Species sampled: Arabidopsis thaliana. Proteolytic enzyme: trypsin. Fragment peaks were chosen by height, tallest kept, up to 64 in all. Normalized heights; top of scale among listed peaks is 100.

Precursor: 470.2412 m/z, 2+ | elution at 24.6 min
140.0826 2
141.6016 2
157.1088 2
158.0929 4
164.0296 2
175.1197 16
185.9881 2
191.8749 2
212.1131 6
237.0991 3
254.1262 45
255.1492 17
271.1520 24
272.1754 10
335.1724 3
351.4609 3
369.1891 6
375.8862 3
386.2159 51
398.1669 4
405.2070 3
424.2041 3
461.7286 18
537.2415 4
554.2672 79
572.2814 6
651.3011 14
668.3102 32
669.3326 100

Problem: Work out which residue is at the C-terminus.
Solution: Arginine, R.

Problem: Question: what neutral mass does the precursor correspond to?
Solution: The calculation (m/z − 1.00728) × 2 returns 938.468 Da.

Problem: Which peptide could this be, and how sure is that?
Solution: NRPADNPR (99%)

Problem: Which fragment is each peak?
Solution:
669.3326	y6
554.2672	b5
386.2159	y3
254.1262	b2-NH3
668.3102	b6
271.1520	b2
461.7286	p-NH3++
255.1492	y2-NH3
175.1197	y1
272.1754	y2
572.2814	y5
369.1891	y3-NH3
398.1669	int(PADN)
158.0929	y1-NH3
537.2415	b5-NH3
335.1724	y6++
157.1088	y1-H2O